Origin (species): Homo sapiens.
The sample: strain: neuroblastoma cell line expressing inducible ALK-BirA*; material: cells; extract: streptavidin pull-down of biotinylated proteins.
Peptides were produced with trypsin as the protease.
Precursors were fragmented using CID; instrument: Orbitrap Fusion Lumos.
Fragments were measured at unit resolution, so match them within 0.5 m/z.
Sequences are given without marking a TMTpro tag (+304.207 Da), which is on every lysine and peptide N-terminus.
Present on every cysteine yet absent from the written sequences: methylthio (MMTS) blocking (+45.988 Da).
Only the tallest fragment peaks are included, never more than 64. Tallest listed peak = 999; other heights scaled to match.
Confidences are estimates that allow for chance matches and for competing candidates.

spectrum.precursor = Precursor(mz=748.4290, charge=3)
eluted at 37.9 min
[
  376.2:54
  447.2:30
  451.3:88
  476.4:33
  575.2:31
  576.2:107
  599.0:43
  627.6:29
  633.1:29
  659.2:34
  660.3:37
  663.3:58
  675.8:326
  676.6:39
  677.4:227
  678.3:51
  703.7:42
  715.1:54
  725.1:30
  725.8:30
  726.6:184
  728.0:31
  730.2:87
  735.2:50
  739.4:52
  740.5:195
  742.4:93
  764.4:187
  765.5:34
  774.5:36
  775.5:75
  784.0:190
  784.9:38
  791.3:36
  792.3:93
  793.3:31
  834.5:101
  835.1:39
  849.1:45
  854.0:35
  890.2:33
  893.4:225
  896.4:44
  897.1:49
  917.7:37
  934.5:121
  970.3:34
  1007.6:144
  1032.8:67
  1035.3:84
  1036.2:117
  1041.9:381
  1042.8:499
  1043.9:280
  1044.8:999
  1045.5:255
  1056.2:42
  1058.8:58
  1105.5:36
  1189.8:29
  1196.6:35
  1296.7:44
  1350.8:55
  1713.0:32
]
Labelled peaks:
451.3 y1 +K
677.4 y3 +PE
764.4 y4 +S
1196.6 y5 +K
627.6 y6 2+ +G
1350.8 y7 +P
675.8 y7 2+
726.6 y8 2+ +T
834.5 y10 2+ +SE
934.5 y12 2+ +AE
376.2 b1 +A
447.2 b2 +A
576.2 b3 +E
663.3 b4 +S
792.3 b5 +E
893.4 b6 +T
740.5 b9 2+ +PGK
784.0 b10 2+ +S
897.1 b12 2+ +PE
660.3 y3-NH3
742.4 precursor-H2O 3+
678.3 y3 isotope
765.5 y4 isotope
793.3 b5 isotope
Leading candidate: AAESETPGKSPEK
Confidence: 99%
Modifications: only the fixed ones
Chemical formula: C79[13C]21H166N18[15N]6O32
Monoisotopic mass: 2242.2627 Da
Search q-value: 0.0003
Species: Homo sapiens
Neutral mass: 2242.265 Da
Residues whose order the peaks leave open: P11-E12